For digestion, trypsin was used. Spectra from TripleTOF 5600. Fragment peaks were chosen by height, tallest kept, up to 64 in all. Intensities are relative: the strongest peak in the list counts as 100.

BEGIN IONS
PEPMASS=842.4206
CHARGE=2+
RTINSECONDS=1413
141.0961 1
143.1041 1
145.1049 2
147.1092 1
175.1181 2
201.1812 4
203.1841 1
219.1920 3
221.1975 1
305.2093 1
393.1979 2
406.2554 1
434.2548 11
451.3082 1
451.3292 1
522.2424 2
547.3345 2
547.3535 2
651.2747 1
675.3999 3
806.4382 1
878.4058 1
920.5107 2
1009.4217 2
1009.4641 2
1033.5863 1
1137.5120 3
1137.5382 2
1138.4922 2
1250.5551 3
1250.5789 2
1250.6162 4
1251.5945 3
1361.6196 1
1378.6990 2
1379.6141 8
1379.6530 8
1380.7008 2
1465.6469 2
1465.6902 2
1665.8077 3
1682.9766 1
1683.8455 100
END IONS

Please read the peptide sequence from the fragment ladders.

For the precursor at m/z 842.4206 in charge state 2+, the neutral mass is 1682.827 Da.

y series, C-terminal end first, starting from the mass of water plus a proton (19.018):
y1 175.1181: +156.1003 = R
y3 393.1979: +218.0798 = a mass that would fit A + M(+15.99), or M + S
y4 522.2424: +129.0445 = E
y5 651.2747: +129.0323 = E
y7 878.4058: +227.1311 = a mass that would fit A + R, or L/I + N, or Q + V
y8 1009.4641: +131.0583 = M
y9 1137.5120: +128.0479 = Q
y10 1250.5789: +113.0669 = L/I
Step from the last y ion to MH+: 433.26 = E with the terminal +304.21

We read the b series from the N-terminus, starting from a proton (1.007):
b1 434.2548: +433.2475 = E with the terminal +304.21
b2 547.3345: +113.0797 = L/I
b3 675.3999: +128.0654 = Q
b4 806.4382: +131.0383 = M
b ion 1378.6990: +572.2608 = a gap of unknown composition
What remains between the final b ion and the whole peptide (MH+, less water)? 287.12 = a mass that would fit M + R, or T + W

The complement of y 393.1979 lies 87.06 from b 1378.6990: S
The complement of y 175.1181 lies 131.02 from b 1378.6990: M

These steps get as far as (itraq8)-ELQM[227.1311]EESMR, leaving the gaps open. L = Leu or Ile.

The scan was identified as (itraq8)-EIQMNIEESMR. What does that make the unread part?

227.1311 = NI (calculated 227.127)
Its calculated mass is 1682.827 Da, and the precursor gives 1682.827.

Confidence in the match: 99%
Peaks accounted for: y1 (175.12), y3 (393.20), a1 (406.26), b1 (434.25), y4 (522.24), b2 (547.33), y5 (651.27), b3 (675.40), b4 (806.44), y7 (878.41), y8 (1009.46), y9 (1137.51), y10 (1250.58), b9 (1378.70), prec (1683.85)